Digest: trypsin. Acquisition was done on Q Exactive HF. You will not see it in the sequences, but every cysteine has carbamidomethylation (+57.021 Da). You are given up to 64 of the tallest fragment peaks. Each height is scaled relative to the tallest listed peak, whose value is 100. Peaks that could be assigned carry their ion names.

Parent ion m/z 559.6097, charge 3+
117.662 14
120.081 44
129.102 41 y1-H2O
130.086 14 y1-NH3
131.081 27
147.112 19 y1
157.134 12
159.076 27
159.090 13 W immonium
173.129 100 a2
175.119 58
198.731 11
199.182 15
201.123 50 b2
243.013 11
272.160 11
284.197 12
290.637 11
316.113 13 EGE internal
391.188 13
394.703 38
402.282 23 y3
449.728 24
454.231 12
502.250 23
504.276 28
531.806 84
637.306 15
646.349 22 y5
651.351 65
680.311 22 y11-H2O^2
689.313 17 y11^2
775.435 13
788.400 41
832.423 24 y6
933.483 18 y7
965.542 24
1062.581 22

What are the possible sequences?
SLVEGEETWEDVRK - 0.99

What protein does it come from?
glycine--tRNA ligase (ASPBRDRAFT_58086, A0A1L9UB14), residues 632 to 645.

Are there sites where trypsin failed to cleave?
The missed-cleavage count is 1, with no cut after R13.